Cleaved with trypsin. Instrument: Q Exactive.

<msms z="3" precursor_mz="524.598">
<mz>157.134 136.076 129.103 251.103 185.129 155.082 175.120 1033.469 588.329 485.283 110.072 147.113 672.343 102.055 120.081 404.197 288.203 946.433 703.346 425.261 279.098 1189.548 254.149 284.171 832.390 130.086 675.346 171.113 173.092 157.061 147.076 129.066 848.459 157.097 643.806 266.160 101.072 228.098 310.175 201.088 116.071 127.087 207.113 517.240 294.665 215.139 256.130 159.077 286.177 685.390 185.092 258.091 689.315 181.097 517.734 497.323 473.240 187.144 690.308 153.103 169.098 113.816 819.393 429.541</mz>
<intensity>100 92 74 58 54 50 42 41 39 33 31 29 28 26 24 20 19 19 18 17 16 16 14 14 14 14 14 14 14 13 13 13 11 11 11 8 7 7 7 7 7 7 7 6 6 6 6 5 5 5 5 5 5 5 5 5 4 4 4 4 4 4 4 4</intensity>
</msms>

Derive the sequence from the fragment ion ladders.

Charge 3+ and m/z 524.598 put the neutral mass of the precursor at 1570.772 Da.

The y ions, taken from the C-terminus, build up from water plus a proton (19.018):
y1 175.120: +156.102 = R
y2 288.203: +113.083 = L/I
y3 425.261: +137.058 = H
y4 588.329: +163.068 = Y
y5 703.346: +115.017 = D
y6 832.390: +129.044 = E
y7 946.433: +114.043 = N
y8 1033.469: +87.036 = S
y10 1189.548: +156.079 = maybe G + V; order not shown
How far from the last y ion to MH+? 382.23 = a gap of unknown composition

b ions, from the N-terminus, starting at a proton (1.007):
b2 185.129: +184.122 = maybe A + L/I; order not shown
b3 286.177: +101.048 = T

Joining the ladders at b 286.177 and y 1189.548: 97.06 = P

From these steps alone: <184.122>TP<156.079>SNEDYHLR. L is written for L/I.

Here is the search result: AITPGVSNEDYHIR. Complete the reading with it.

184.122: AI, 184.121 by calculation
156.079: GV, 156.090 by calculation
Its calculated mass is 1570.774 Da, and the precursor gives 1570.772.

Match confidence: almost certain
Matched peaks: y1 175.120 | y2 288.203 | y3 425.261 | y4 588.329 | y4^2 294.665 | y5 703.346 | y6 832.390 | y7 946.433 | y8 1033.469 | y8^2 517.240 | y10 1189.548 | y11^2 643.806 | y11^3 429.541 | b2 185.129 | b3 286.177 | a2 157.134 | int(PG-28) 127.087 | int(GV-28) 129.103 | int(PG) 155.082 | int(GV) 157.097 | int(IT-28) 187.144 | int(IT) 215.139 | int(DY-28) 251.103 | int(PGV) 254.149 | int(TPG) 256.130 | int(DY) 279.098 | immonium E 102.055 | immonium H 110.072 | immonium Y 136.076